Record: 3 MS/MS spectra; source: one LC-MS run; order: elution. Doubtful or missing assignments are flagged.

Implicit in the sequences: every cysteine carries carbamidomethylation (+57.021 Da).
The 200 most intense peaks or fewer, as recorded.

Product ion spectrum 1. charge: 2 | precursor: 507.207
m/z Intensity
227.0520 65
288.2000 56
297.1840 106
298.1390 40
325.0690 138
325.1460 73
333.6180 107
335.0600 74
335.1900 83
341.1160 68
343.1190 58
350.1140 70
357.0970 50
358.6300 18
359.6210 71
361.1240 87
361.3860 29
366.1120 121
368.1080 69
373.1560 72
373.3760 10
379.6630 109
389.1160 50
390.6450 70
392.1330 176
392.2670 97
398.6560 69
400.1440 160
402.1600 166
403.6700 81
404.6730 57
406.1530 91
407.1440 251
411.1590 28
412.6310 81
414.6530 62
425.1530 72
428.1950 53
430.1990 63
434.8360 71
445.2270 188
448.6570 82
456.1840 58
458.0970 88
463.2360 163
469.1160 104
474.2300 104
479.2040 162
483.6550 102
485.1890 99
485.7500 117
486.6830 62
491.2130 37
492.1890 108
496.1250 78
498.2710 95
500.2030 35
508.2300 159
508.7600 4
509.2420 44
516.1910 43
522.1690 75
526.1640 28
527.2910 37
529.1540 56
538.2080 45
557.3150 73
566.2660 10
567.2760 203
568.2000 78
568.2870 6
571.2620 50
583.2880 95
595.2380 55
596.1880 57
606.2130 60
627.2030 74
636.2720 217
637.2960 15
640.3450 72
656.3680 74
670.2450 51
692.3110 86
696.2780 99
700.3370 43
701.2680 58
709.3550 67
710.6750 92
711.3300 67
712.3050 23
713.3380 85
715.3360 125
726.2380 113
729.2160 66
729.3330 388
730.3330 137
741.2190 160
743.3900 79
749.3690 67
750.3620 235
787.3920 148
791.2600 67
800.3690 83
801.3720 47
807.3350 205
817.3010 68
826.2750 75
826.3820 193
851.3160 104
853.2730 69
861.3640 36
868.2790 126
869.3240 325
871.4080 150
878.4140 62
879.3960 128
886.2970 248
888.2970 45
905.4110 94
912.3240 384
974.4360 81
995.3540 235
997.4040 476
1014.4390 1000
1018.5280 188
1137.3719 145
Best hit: none found

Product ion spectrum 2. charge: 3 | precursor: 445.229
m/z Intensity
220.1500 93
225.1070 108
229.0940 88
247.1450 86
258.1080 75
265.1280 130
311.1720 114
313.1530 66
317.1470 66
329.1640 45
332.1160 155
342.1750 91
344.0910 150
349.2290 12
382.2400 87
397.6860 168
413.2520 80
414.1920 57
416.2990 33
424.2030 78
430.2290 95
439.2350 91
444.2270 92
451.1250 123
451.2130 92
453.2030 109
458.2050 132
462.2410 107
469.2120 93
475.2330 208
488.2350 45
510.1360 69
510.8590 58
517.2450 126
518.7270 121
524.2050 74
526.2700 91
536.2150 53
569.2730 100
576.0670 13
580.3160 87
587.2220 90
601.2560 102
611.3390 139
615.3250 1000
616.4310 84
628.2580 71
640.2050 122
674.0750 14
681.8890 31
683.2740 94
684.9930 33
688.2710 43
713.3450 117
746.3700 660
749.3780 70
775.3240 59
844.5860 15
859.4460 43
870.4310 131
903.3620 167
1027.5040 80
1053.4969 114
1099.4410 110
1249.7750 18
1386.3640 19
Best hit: no reliable match

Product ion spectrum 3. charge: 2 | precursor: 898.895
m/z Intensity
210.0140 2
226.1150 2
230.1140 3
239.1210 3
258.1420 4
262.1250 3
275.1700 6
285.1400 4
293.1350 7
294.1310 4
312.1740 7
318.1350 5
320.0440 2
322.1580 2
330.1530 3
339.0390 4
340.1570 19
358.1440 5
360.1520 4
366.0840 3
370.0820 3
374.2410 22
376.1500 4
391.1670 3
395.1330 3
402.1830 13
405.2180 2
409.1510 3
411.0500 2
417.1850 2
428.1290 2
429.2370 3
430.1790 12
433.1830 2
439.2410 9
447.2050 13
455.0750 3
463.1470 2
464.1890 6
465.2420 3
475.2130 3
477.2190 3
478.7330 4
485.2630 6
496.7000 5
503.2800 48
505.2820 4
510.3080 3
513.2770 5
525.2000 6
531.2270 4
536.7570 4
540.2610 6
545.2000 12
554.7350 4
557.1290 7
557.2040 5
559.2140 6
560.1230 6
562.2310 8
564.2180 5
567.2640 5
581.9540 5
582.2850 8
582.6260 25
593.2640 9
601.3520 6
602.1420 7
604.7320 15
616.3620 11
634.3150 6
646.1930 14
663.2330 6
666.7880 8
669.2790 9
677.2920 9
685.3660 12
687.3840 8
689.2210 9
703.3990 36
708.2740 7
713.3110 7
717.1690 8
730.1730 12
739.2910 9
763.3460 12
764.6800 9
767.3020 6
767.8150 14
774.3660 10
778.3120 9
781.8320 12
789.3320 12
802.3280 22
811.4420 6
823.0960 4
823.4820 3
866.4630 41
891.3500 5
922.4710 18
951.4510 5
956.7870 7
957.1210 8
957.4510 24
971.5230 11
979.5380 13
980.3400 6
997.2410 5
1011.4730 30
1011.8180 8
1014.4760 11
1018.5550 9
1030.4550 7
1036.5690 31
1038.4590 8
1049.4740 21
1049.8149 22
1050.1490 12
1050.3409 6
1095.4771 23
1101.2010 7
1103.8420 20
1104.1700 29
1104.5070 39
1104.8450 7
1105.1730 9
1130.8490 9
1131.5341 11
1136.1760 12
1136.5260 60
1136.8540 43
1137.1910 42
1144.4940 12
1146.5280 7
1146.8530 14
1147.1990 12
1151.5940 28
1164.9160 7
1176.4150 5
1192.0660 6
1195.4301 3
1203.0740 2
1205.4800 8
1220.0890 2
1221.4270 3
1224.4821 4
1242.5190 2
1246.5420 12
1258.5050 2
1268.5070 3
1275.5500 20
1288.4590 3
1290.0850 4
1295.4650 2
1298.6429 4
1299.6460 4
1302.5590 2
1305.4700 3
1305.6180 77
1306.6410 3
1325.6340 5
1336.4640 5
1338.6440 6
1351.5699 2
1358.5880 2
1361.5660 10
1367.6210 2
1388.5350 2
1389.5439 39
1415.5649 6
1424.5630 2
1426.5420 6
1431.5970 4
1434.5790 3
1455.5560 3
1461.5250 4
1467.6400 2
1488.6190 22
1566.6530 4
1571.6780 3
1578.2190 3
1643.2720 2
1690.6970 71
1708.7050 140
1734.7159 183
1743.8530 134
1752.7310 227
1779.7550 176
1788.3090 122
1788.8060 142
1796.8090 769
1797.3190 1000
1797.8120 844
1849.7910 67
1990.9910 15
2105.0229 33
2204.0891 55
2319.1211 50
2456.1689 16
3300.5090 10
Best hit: unassigned
Part of the spectrum fits: WPYDYSNPNHDVDFVPQNVPMKEGEEVLHH [z=4] - 293.1350 (y2) | 447.2050 (b3) | 562.2310 (b4) | 1305.6180 (y11) | 1389.5439 (b11) | 1488.6190 (b12) | 1743.8530 (y15) | 1849.7910 (b15) | 2105.0229 (y18) | 2204.0891 (y19) | 2319.1211 (y20) | 2456.1689 (y21) | 3300.5090 (b28)

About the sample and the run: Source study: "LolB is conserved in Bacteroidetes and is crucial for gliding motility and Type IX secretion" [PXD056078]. Taxonomy: Flavobacterium johnsoniae. Digested with trypsin. Instrument of acquisition: timsTOF Pro.